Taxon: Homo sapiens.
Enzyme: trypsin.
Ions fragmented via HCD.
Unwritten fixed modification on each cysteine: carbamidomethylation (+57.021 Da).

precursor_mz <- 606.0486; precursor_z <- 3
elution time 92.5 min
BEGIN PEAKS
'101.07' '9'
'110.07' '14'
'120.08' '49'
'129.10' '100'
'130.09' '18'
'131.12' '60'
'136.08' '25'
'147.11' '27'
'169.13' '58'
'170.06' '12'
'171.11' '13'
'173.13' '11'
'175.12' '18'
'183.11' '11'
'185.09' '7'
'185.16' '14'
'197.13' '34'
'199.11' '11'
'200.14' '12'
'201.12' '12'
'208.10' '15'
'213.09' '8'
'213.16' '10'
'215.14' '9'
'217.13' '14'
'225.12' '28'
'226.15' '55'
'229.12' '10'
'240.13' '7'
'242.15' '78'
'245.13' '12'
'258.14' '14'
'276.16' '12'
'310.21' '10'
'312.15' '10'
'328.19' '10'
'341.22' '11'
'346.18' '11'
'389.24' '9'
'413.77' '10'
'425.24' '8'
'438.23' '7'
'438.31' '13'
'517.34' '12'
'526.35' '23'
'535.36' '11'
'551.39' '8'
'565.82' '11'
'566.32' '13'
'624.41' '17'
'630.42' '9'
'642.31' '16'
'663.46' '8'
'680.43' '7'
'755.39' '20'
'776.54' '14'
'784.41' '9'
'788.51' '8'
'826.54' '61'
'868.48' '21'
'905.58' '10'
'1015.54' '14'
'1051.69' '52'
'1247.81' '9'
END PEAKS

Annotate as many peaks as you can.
{"147.11": "y1+ +K", "276.16": "y2+ +E", "389.24": "y3+ +I", "517.34": "y4+ +K", "630.42": "y5+ +I", "826.54": "y7+ +PV", "413.77": "y7++", "1051.69": "y9+ +PK", "526.35": "y9++", "1247.81": "y11+ +PV", "624.41": "y11++", "242.15": "b2+ +LQ", "341.22": "b3+ +V", "129.10": "y1-H2O+", "130.09": "y1-NH3+", "258.14": "y2-H2O+", "225.12": "b2-NH3+", "310.21": "int. PVI", "312.15": "int. DPV", "425.24": "int. VLDP", "438.31": "int. KPVI", "535.36": "int. PKPVI", "551.39": "int. PVIKI", "663.46": "int. PKPVIK", "680.43": "int. PVIKIE", "101.07": "immonium Q"}

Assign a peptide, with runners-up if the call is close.
LQVLDPVPKPVIKIEK
Probability: 99%

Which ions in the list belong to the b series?
b2 and b3.

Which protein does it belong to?
CD48 antigen (CD48, P09326), residues 125 to 140.

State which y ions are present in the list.
y1, y2, y3, y4, y5, y7, y9 and y11.

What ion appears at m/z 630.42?
Peak m/z 630.42 -> y5+: the last 5 residues (IKIEK), charge 1+.